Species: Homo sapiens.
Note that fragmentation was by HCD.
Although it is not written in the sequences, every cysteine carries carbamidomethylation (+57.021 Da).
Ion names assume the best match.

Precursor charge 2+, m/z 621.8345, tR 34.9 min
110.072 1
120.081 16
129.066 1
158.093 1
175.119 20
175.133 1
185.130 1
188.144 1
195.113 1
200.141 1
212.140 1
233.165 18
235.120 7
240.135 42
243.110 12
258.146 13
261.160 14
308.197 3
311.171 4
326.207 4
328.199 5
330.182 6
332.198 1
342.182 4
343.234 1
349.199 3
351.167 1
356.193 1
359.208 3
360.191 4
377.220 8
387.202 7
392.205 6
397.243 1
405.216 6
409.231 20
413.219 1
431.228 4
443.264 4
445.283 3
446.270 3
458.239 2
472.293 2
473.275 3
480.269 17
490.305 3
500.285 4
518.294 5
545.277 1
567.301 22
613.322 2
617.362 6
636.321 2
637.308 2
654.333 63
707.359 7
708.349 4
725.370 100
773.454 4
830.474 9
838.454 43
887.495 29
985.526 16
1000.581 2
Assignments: 175.119 (y1); 409.231 (y3); 480.269 (y4); 567.301 (y5); 654.333 (y6); 725.370 (y7); 838.454 (y8); 985.526 (y9); 258.146 (b3); 405.216 (b4); 518.294 (b5); 158.093 (y1-NH3); 392.205 (y3-NH3); 636.321 (y6-H2O); 637.308 (y6-NH3); 707.359 (y7-H2O); 708.349 (y7-NH3); 240.135 (b3-H2O); 387.202 (b4-H2O); 500.285 (b5-H2O); 377.220 (a4); 490.305 (a5); 613.322 (p-NH3²⁺); 185.130 (internal LA); 233.165 (internal LF-CO); 235.120 (internal PH); 261.160 (internal LF); 332.198 (internal FLA); 445.283 (internal LFLA); 110.072 (Imm-H); 120.081 (Imm-F)
Sequence: GSLFLASSAPHR 0.99
Calculated mass: 1241.6517 Da
Mass error: +2.2 ppm
Intensity explained: 78%
Protein match: Fc receptor-like protein 5 (FCRL5, Q96RD9)
Location: 966-977
Organism: Homo sapiens
Precursor neutral mass: 1241.654 Da
Residues whose order the peaks leave open: G1-L3, P10-H11